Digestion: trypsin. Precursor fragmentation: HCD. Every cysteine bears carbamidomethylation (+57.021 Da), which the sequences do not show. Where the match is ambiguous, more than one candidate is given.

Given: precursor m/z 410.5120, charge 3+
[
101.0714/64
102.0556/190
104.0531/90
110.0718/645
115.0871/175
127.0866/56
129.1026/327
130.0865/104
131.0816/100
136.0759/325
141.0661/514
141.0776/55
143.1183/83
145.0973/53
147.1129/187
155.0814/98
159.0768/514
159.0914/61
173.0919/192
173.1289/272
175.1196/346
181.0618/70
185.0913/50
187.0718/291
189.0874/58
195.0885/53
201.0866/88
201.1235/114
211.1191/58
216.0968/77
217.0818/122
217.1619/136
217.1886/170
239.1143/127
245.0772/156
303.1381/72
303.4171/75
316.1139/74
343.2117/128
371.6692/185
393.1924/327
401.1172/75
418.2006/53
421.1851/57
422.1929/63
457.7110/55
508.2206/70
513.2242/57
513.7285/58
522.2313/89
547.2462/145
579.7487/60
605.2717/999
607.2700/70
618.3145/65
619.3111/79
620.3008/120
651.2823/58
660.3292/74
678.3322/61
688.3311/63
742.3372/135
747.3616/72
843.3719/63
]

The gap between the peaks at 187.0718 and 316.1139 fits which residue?
The distance between the peaks is 129.0421, which fits the residue mass of glutamate (E), 129.0426.

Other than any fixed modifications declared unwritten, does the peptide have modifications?
No, nothing to report.

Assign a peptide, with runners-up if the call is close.
ADEATHPDSMR
Assignment confidence: 0.99

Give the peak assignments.
* 175.12 = y1
* 393.19 = y3
* 508.22 = y4
* 605.27 = y5
* 303.14 = y5^2
* 742.34 = y6
* 371.67 = y6^2
* 843.37 = y7
* 422.19 = y7^2
* 457.71 = y8^2
* 522.23 = y9^2
* 579.75 = y10^2
* 187.07 = b2
* 316.11 = b3
* 513.22 = y9-H2O^2
* 159.08 = a2
* 145.10 = AT-CO internal
* 155.08 = AT-H2O internal
* 173.09 = AT internal
* 201.09 = EA internal
* 211.12 = TH-CO internal
* 217.08 = DE-CO internal
* 239.11 = TH internal
* 245.08 = DE internal
* 102.06 = imm(E)
* 104.05 = imm(M)
* 110.07 = imm(H)
* 513.73 = y9-H2O^2 M+1

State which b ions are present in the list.
b2 and b3.

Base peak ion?
The m/z 605.2717 peak is y5, meaning the last 5 residues (PDSMR), charge 1+.

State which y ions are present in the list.
y1, y3, y4, y5, y6, y7, y8, y9 and y10.